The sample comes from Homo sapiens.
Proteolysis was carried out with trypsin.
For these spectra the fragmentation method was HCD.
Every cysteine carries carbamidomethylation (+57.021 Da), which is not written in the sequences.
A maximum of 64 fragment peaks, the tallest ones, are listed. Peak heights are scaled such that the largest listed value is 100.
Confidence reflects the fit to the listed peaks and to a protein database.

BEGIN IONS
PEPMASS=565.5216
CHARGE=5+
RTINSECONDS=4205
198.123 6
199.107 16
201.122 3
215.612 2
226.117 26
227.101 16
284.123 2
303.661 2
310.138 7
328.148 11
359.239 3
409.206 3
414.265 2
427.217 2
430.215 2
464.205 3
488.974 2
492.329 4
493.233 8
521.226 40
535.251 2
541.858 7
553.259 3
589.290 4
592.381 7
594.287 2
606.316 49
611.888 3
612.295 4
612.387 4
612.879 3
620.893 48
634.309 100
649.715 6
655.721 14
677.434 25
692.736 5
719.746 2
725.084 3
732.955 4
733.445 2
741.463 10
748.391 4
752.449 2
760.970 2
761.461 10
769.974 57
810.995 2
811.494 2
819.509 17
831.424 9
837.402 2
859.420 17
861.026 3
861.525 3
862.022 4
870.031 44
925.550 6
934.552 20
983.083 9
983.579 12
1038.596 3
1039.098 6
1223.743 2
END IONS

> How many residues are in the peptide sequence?
Its length is 25 residues.

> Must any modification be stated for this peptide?
No, there is none to report.

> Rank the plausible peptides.
1. RFCGLPQPETVGQLGTVLRNLKLAR: almost certain

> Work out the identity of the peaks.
[(359.239, "y(3)"), (492.329, "y(8)++"), (541.858, "y(9)++"), (592.381, "y(10)++"), (620.893, "y(11)++"), (414.265, "y(11)+++"), (677.434, "y(12)++"), (741.463, "y(13)++"), (769.974, "y(14)++"), (819.509, "y(15)++"), (870.031, "y(16)++"), (934.552, "y(17)++"), (983.083, "y(18)++"), (655.721, "y(18)+++"), (464.205, "b(3)"), (521.226, "b(4)"), (634.309, "b(5)"), (859.420, "b(7)"), (430.215, "b(7)++"), (1223.743, "y(11)-NH3"), (611.888, "y(11)-H2O++"), (732.955, "y(13)-NH3++"), (760.970, "y(14)-H2O++"), (761.461, "y(14)-NH3++"), (810.995, "y(15)-NH3++"), (861.026, "y(16)-H2O++"), (861.525, "y(16)-NH3++"), (925.550, "y(17)-H2O++"), (1038.596, "y(19)-NH3++"), (493.233, "a(4)"), (606.316, "a(5)"), (831.424, "a(7)"), (198.123, "int PQ-CO"), (199.107, "int PE-CO"), (201.122, "int TV"), (226.117, "int PQ"), (227.101, "int PE"), (310.138, "int PET-H2O"), (328.148, "int PET"), (427.217, "int PETV"), (553.259, "int PQPET"), (612.295, "int PETVGQ"), (811.494, "y(15)-NH3++ 13C"), (862.022, "y(16)-NH3++ 13C"), (983.579, "y(18)++ 13C"), (1039.098, "y(19)-NH3++ 13C")]

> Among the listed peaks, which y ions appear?
y3, y8, y9, y10, y11, y12, y13, y14, y15, y16, y17 and y18.

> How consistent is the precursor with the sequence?
Against the calculated m/z of 565.5213, the error is +0.5 ppm.